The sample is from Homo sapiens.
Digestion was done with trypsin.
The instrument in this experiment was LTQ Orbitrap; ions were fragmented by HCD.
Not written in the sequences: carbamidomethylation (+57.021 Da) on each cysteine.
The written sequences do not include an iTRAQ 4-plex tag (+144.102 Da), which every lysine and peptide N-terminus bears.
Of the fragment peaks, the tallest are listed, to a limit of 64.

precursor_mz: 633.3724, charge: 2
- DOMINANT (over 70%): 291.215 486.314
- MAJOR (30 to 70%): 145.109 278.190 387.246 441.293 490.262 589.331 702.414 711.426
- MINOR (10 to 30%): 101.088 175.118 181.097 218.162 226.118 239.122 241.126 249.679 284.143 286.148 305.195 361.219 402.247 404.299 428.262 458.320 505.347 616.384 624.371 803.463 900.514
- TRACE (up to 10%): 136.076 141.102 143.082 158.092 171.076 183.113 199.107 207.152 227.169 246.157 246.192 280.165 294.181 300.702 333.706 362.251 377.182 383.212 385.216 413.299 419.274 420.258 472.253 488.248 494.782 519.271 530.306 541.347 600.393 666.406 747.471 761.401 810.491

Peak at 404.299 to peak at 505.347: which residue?
Measured gap 101.048 versus residue mass 101.048: a match to threonine (T).

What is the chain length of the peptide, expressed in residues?
Residue count: 8.

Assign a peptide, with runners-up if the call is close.
TICIETIK
Assignment confidence: very likely, 95%
Close rivals: nothing close

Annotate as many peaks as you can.
intact tag	145.109
a1	218.162
b1	246.157
y1	291.215
y2	404.299
y3	505.347
b3	519.271
y4-H2O	616.384
parent-H2O²⁺	624.371
y5	747.471
b5	761.401

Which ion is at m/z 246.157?
At m/z 246.157 the ion is b1, which denotes the first residue (T), charge 1+.

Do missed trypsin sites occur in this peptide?
Zero missed sites.

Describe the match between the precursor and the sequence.
Expected m/z 633.3725; deviation -0.2 ppm.